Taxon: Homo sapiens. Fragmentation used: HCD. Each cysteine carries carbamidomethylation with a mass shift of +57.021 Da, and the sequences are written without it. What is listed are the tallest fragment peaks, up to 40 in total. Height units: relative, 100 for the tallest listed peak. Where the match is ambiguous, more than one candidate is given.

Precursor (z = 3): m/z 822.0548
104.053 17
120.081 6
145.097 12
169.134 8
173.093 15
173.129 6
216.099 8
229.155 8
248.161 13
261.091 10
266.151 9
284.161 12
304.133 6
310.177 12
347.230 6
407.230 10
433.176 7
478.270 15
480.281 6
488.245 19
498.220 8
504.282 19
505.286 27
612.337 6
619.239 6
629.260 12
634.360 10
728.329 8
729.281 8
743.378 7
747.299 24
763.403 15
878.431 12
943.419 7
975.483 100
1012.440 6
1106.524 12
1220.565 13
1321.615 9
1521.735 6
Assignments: 975.483 [y9+] | 747.299 [b7+] | 488.245 [y9++] | 104.053 [imm. M] | 173.093 [b2+] | 763.403 [y7+] | 478.270 [y4+] | 1220.565 [y11+] | 248.161 [y2+] | 1106.524 [y10+] | 878.431 [y8+] | 629.260 [PDEGVM internal] | 145.097 [a2+] | 284.161 [PVS internal] | 634.360 [y6+] | 261.091 [ME internal] | 1321.615 [y12+] | 266.151 [PVS-H2O internal] | 216.099 [TN internal] | 498.220 [PDEGV internal] | 729.281 [b7-H2O+] | 943.419 [b9+] | 433.176 [b4+] | 619.239 [b6+] | 304.133 [b3+] | 347.230 [y3+] | 1012.440 [b10-H2O+] | 1521.735 [y14+] | 612.337 [PVSLTN internal]
Suggested sequence: TAMEADQPVSLTNMPDEGVMVTK
Confidence in the match: 0.99
Formula: C102H170N26O38S3
Error: +3.8 ppm
Explained intensity: 77%
Protein: Interleukin-1 receptor antagonist protein (IL1RN, P18510)
Location: 148-170
Protein's organism: Homo sapiens